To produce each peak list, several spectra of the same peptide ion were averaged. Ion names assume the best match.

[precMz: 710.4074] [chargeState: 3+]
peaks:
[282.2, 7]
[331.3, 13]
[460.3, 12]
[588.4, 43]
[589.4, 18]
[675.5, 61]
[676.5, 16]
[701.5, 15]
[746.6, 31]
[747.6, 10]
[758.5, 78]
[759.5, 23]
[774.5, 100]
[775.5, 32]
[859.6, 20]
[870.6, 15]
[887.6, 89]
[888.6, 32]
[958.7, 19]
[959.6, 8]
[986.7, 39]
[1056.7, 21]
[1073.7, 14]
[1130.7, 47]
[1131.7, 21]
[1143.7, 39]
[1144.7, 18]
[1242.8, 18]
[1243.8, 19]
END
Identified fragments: 774.5 = b_7 | 887.6 = b_8 | 758.5 = y_8 | 675.5 = b_6 | 1130.7 = b_11 | 588.4 = y_6 | 986.7 = b_9 | 1143.7 = y_12 | 775.5 = b_7 iso1 | 888.6 = b_8 iso1 | 746.6 = a_7 | 759.5 = y_8 iso1 | 1056.7 = y_11 | 1131.7 = b_11 iso1 | 859.6 = a_8 | 1243.8 = b_12 | 958.7 = a_9 | 589.4 = y_6 iso1 | 1242.8 = y_13 | 1144.7 = y_12 iso1 | 676.5 = b_6 iso1 | 870.6 = b_8-NH3 | 701.5 = y_7 | 1073.7 = b_10 | 331.3 = y_3 | 460.3 = y_4
Candidate: RLFGSNVLVSGLQGLGAEIAK - 99%
PTMs: none
Formula: C95H161N27O28
Theoretical neutral mass: 2128.2004 Da
Share of listed intensity explained: 97%
Backbone bonds with an ion: 12 of 20
Order taken from the database: R1-N6, G16-A17, I19-K21

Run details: organism=Zea mays. Peptides were fragmented with HCD. Fragments were measured at unit resolution, so match them within 0.5 m/z.